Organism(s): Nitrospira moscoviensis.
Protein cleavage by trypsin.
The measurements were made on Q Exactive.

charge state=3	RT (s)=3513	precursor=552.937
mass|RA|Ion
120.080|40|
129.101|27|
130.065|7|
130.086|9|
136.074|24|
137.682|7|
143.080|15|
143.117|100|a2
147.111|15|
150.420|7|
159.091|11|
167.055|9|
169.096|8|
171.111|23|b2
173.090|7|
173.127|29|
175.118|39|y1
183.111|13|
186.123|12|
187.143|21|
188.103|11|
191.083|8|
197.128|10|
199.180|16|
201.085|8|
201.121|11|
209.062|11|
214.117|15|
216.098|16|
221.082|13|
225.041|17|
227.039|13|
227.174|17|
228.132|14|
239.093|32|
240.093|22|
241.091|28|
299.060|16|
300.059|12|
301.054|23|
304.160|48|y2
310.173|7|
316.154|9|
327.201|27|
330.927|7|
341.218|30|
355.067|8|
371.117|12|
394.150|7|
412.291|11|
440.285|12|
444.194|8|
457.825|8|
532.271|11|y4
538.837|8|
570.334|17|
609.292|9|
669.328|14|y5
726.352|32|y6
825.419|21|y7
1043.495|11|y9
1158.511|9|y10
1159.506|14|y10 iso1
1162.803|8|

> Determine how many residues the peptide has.
Length: 15 residues.

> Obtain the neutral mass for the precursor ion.
Taking the proton mass 1.00728 off the m/z and then multiplying by 3 gives 1655.789 Da.

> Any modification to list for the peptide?
Nope.

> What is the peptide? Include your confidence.
AVNTLDSMVGHLDER (99%)

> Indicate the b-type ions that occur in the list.
b2.

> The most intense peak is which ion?
m/z 143.117 corresponds to a2, i.e. the first 2 residues (AV), charge 1+, minus CO.